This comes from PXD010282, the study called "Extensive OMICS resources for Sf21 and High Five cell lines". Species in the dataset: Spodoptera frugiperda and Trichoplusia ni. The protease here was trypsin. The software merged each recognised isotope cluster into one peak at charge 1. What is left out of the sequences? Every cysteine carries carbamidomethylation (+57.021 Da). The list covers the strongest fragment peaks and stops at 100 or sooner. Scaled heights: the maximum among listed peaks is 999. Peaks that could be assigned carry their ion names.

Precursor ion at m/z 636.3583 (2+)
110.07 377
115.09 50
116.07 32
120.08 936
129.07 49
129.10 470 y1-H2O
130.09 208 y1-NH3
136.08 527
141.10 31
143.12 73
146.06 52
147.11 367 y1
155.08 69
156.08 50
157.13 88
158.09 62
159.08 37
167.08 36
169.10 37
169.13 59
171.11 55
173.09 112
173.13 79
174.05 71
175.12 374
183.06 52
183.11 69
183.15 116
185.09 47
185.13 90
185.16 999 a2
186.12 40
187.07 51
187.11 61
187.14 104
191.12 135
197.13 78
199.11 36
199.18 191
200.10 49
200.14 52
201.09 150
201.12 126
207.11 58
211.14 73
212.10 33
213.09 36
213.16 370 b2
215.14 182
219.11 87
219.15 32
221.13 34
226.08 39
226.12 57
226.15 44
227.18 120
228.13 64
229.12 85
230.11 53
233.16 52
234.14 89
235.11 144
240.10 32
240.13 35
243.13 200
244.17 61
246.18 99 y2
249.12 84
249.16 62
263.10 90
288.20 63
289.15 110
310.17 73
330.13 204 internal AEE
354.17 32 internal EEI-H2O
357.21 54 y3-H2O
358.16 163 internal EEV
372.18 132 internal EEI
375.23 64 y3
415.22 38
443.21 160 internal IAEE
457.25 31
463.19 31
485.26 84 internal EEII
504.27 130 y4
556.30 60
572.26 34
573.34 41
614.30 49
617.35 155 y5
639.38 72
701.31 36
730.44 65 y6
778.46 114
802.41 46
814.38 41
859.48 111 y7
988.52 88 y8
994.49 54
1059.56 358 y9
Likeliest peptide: VIAEEIIEEVK (near certain)
Mods: none; Molecular formula: C57H98N12O20; Calculated mass: 1270.7020 Da; Share of listed intensity explained: 37%; Bond coverage: 9 of 10; Source protein: Splicing factor YJU2 (LOC118263534, A0A9R0CWE1); Organism: Spodoptera frugiperda; Neutral mass: 1270.702 Da; Order taken from the database: V1-I2